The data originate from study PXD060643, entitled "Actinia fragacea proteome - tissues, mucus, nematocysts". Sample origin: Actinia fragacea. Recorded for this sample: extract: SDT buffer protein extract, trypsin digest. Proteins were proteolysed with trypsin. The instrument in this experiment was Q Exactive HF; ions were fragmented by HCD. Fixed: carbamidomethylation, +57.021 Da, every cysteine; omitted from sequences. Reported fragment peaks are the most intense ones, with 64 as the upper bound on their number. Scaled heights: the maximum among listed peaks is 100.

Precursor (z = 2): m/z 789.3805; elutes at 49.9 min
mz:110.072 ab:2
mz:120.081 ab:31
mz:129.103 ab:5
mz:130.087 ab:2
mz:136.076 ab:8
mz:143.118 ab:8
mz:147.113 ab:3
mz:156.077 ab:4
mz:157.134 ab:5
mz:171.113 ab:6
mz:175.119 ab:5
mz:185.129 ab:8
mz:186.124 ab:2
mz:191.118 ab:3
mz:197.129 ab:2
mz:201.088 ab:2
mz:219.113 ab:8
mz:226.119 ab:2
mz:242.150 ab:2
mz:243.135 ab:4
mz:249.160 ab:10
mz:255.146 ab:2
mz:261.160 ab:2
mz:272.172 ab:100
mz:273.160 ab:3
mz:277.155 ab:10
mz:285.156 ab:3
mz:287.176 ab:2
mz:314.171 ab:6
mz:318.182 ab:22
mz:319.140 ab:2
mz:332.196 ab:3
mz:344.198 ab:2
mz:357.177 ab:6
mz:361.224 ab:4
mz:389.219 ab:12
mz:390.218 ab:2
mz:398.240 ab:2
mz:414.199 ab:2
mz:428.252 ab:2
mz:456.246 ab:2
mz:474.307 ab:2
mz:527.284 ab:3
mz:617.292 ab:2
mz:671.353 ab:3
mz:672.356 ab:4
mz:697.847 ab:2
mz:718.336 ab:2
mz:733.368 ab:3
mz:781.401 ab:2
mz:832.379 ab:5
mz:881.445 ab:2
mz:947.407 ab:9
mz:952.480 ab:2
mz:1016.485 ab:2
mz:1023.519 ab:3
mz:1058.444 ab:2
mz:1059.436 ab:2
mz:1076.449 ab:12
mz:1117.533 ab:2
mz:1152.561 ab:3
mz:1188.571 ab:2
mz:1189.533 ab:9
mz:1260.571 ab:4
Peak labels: 120.081 imm. F, 143.118 a2, 157.134 int. AL-CO, 171.113 b2, 175.119 y1, 185.129 int. AL, 191.118 int. FA-CO, 219.113 int. FA, 243.135 int. LE, 255.146 y2-NH3, 261.160 int. IF, 272.172 y2, 314.171 int. ALE, 318.182 b3, 332.196 int. IFA, 361.224 a4, 389.219 b4, 617.292 y5, 718.336 y6, 832.379 y7, 947.407 y8, 1058.444 y9-H2O, 1076.449 y9, 1189.533 y10, 1260.571 y11
Proposed sequence: GIFALEDNTETDPR
Certainty: 99%
PTMs: none | Elemental formula: C67H104N18O26 | Monoisotopic mass: 1576.7369 Da | Intensity explained: 70% | Cleavages seen: 10 of 13 | Protein match: Succinate--CoA ligase [GDP-forming] subunit beta, mitochondrial (LOC116305138, A0A6P8IUW5) | Position in protein: 276-289 | Precursor neutral mass: 1576.746 Da | Residues whose order the peaks leave open: G1-I2, E10-D12